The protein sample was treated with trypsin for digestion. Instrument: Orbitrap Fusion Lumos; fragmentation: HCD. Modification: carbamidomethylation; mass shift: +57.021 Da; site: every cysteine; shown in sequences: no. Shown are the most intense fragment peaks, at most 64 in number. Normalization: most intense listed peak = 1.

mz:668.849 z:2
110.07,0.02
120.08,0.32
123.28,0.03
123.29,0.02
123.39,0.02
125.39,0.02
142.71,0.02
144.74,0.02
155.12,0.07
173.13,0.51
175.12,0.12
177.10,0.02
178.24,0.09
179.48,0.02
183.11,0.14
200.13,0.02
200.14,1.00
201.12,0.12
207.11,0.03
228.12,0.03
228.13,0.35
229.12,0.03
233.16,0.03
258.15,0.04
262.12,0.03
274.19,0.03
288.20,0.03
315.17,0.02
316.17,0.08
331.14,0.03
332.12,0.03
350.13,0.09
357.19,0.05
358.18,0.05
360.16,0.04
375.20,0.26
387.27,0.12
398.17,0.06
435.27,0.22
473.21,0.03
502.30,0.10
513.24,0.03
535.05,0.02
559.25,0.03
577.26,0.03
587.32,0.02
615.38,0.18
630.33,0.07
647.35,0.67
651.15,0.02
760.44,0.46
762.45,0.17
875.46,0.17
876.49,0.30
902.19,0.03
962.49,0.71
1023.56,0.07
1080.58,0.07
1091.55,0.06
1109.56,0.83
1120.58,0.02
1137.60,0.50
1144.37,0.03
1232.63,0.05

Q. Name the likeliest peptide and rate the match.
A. NLFSDIPDFIR (prob. 0.99)

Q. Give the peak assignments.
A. 120.08 immonium F, 175.12 y1, 200.14 a2, 201.12 DI-CO internal, 228.13 b2, 229.12 DI internal, 288.20 y2, 332.12 FSD-H2O internal, 350.13 FSD internal, 357.19 b3-H2O, 358.18 b3-NH3, 360.16 PDF internal, 375.20 b3, 435.27 y3, 559.25 b5-H2O, 577.26 b5, 630.33 y5-NH3, 647.35 y5, 760.44 y6, 875.46 y7, 962.49 y8, 1091.55 y9-H2O, 1109.56 y9